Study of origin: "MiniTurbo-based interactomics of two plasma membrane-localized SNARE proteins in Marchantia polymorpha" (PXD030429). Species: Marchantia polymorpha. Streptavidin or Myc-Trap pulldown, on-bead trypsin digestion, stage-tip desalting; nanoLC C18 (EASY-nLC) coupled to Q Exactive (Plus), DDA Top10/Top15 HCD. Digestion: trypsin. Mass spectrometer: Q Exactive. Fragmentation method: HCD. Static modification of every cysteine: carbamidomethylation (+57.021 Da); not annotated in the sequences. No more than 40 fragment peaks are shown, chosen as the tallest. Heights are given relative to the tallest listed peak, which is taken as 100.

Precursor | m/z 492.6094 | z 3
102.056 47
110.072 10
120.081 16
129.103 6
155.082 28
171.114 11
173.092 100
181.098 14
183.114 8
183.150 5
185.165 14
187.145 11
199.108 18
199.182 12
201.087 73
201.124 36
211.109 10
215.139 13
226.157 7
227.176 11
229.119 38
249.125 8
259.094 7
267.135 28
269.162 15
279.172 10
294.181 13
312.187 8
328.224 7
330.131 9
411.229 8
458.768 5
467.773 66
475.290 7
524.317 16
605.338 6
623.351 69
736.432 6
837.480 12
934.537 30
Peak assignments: 173.09 [a2+] | 201.09 [b2+] | 623.35 [y5+] | 467.77 [y8++] | 102.06 [Imm-E] | 229.12 [EV internal] | 201.12 [EV-CO internal] | 934.54 [y8+] | 199.11 [PT internal] | 524.32 [y9++] | 269.16 [y2+] | 181.10 [PT-H2O internal] | 215.14 [TI internal] | 837.48 [y7+] | 171.11 [PT-CO internal] | 187.15 [TI-CO internal] | 211.11 [EV-H2O internal] | 110.07 [Imm-H] | 330.13 [b3+] | 226.16 [PK internal] | 259.09 [EE internal] | 736.43 [y6+] | 605.34 [y5-H2O+] | 458.77 [y8-H2O++]
Likeliest peptide: AEEVLPTIPKEHL (prob. 99%)
PTMs: none
Theoretical neutral mass: 1474.8031 Da
Cleavages seen: 8 of 12
Peptide ends: one end was not made by the enzyme